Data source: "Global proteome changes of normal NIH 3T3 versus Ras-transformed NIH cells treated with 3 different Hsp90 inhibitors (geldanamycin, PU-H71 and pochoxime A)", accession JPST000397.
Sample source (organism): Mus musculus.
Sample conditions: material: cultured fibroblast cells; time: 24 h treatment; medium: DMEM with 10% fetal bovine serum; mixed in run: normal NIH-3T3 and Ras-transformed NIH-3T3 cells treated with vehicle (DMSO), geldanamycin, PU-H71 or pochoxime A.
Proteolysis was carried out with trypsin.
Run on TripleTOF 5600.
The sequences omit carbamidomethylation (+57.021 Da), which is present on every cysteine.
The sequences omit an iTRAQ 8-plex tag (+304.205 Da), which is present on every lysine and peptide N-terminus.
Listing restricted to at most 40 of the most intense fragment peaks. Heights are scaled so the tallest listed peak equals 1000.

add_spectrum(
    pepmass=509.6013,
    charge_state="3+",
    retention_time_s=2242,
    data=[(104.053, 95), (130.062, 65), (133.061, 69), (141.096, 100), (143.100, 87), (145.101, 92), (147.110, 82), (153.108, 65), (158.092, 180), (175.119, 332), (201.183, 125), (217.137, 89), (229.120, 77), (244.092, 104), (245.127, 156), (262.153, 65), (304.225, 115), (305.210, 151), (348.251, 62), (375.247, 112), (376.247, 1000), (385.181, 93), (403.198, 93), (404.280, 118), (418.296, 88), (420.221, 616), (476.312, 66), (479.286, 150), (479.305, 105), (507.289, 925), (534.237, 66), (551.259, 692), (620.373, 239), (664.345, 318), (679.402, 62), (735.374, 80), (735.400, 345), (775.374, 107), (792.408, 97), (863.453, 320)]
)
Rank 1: AMLDQLMGTSR
Probability correct: 99%
Calculated monoisotopic mass: 1525.7899 Da
Intensity explained: 79%
Bond coverage: 9 of 10
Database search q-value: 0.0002
Species: Mus musculus
Neutral mass: 1525.782 Da
Peak labels:
- 104.053: immonium M
- 158.092: y1-NH3
- 175.119: y1
- 229.120: LD internal
- 244.092: DQ internal
- 245.127: y2-NH3
- 262.153: y2
- 305.210: intact tag
- 348.251: a1
- 376.247: b1
- 403.198: y4-NH3
- 420.221: y4
- 479.286: a2
- 507.289: b2
- 534.237: y5-NH3
- 551.259: y5
- 620.373: b3
- 664.345: y6
- 735.400: b4
- 775.374: y7-NH3
- 792.408: y7
- 863.453: b5